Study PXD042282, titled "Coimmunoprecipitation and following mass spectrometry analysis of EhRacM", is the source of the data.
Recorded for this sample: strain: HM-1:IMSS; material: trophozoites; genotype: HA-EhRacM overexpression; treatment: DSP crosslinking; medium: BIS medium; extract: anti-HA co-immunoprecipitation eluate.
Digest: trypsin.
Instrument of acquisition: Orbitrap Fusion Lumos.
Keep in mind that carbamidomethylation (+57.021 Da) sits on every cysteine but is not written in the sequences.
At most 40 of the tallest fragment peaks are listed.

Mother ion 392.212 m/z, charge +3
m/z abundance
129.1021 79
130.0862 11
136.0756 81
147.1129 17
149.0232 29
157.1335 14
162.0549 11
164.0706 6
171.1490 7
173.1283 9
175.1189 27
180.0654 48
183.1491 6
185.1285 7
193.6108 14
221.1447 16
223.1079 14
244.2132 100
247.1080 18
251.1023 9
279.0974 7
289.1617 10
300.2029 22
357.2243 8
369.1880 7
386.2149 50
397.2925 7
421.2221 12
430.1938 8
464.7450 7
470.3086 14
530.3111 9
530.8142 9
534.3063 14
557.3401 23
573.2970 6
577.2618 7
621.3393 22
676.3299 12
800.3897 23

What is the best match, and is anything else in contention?
VFKGEDLPNR 99%

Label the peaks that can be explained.
y1 = 175.1189; y3++ = 193.6108; y2 = 289.1617; b3-H2O = 357.2243; y3-NH3 = 369.1880; y3 = 386.2149; y8++ = 464.7450; b6 = 676.3299; y7 = 800.3897